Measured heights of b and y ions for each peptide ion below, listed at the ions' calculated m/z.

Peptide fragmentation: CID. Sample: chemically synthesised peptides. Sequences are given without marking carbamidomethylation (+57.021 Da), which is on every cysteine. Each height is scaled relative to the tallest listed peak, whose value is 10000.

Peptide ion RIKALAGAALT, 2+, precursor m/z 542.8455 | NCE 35
'233.150' '300' (y2)
'270.192' '500' (b2)
'327.227' '100' (b6^2)
'391.256' '1500' (b8^2)
'398.287' '1000' (b3)
'426.774' '6001' (b9^2)
'432.245' '700' (y5)
'469.325' '9902' (b4)
'483.316' '10000' (b10^2)
'503.282' '200' (y6)
'582.409' '1700' (b5)
'616.366' '200' (y7)
'653.446' '1400' (b6)
'710.467' '500' (b7)
'781.504' '1500' (b8)
'852.541' '2200' (b9)
'965.625' '300' (b10)

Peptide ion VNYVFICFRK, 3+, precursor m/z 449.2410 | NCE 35
'147.113' '700' (y1)
'214.119' '900' (b2)
'303.214' '200' (y2)
'362.202' '200' (y5^2)
'377.182' '200' (b3)
'435.736' '1801' (y6^2)
'485.271' '1500' (y7^2)
'566.802' '10000' (y8^2)
'610.313' '100' (y4)
'623.824' '4199' (y9^2)

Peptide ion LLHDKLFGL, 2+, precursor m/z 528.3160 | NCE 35
'189.123' '200' (y2)
'227.175' '200' (b2)
'336.192' '200' (y3)
'364.234' '600' (b3)
'415.232' '10000' (y7^2)
'434.258' '600' (b7^2)
'449.276' '400' (y4)
'462.769' '900' (b8^2)
'471.774' '1200' (y8^2)
'577.371' '200' (y5)
'607.356' '100' (b5)
'692.398' '1200' (y6)
'720.440' '400' (b6)
'829.457' '1200' (y7)
'867.509' '400' (b7)
'924.530' '300' (b8)

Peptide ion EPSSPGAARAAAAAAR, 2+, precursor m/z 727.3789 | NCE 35
'527.299' '300' (y12^2)
'570.815' '300' (y13^2)
'601.342' '200' (y7)
'614.331' '400' (y14^2)
'662.858' '10000' (y15^2)
'697.315' '200' (b8)
'1279.639' '300' (b15)

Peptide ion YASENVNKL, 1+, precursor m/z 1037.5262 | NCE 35
'322.140' '500' (b3)
'374.240' '2500' (y3)
'451.182' '400' (b4)
'473.308' '1700' (y4)
'565.225' '2300' (b5)
'587.351' '6401' (y5)
'664.294' '10000' (b6)
'716.394' '4500' (y6)
'778.337' '6001' (b7)
'803.426' '8701' (y7)
'874.463' '1000' (y8)
'906.432' '8701' (b8)

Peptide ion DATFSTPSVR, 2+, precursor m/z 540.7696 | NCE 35
'175.119' '179' (y1)
'187.071' '536' (b2)
'288.119' '2678' (b3)
'361.219' '179' (y3)
'435.187' '2142' (b4)
'447.738' '5000' (y8^2)
'458.272' '6963' (y4)
'483.256' '357' (y9^2)
'522.219' '2142' (b5)
'559.320' '3928' (y5)
'623.267' '2500' (b6)
'646.352' '10000' (y6)
'793.420' '6431' (y7)
'894.468' '1250' (y8)
'906.420' '536' (b9)

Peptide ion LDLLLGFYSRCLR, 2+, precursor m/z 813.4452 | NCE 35
'342.202' '500' (b3)
'427.719' '300' (y6^2)
'448.234' '200' (y3)
'455.286' '300' (b4)
'501.253' '200' (y7^2)
'568.370' '200' (b5)
'586.306' '200' (y9^2)
'625.392' '100' (b6)
'642.848' '300' (y10^2)
'669.847' '100' (b11^2)
'691.367' '200' (y5)
'699.390' '10000' (y11^2)
'756.903' '500' (y12^2)
'772.460' '200' (b7)
'854.430' '200' (y6)
'1058.520' '200' (y8)
'1171.604' '100' (y9)
'1178.657' '100' (b10)
'1451.771' '300' (b12)